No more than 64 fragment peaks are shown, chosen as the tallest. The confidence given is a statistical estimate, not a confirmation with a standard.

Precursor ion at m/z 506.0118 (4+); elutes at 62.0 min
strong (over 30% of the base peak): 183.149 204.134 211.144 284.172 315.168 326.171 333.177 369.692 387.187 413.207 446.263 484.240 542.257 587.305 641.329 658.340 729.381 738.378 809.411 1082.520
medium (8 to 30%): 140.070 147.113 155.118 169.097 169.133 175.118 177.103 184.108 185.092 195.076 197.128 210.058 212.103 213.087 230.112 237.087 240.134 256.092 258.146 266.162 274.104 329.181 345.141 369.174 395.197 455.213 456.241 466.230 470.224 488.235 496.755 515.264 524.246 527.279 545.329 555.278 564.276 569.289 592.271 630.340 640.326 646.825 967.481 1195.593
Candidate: KEETVAAPLDSAAPVEEHK
How sure: secure, 99%
Modifications: none; Theoretical neutral mass: 2020.0113 Da; Error: +3.4 ppm; Matched intensity: 74%; Bond coverage: 16 of 18; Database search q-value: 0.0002; Source protein: 32 kDa GBP (lec-2, Q20684)
Identified fragments: 147.113 [y1] | 169.097 [internal AP] | 169.133 [internal PV-28] | 183.149 [internal PL-28] | 185.092 [b3-18(2+)] | 197.128 [internal PV] | 211.144 [internal PL] | 212.103 [internal SAA-18] | 230.112 [internal SAA] | 240.134 [b2-18] | 256.092 [internal DSA-18] | 258.146 [b2] | 266.162 [y2-18] | 274.104 [internal DSA] | 284.172 [y2] | 326.171 [internal PLD] | 345.141 [internal DSAA] | 369.174 [b3-18] | 369.692 [y6(2+)] | 387.187 [b3] | 395.197 [y3-18] | 413.207 [y3] | 455.213 [internal PVEE] | 470.224 [b4-18] | 484.240 [y9(2+)] | 488.235 [b4] | 524.246 [y4-18] | 542.257 [y4] | 555.278 [internal PLDSAA] | 569.289 [b5-18] | 587.305 [b5] | 592.271 [internal PVEEH] | 640.326 [b6-18] | 641.329 [y5] | 646.825 [y12(2+)] | 658.340 [b6] | 729.381 [b7] | 738.378 [y6] | 809.411 [y7] | 967.481 [y9] | 1082.520 [y10] | 1195.593 [y11]

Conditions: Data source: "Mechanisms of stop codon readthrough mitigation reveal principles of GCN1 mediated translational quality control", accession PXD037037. The study covers Caenorhabditis elegans and Homo sapiens. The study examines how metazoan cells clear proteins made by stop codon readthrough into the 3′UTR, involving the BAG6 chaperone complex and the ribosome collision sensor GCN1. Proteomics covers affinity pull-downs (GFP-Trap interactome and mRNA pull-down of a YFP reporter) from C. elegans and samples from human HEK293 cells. Digested with trypsin. Instrument: Q Exactive HF (fragmentation by HCD).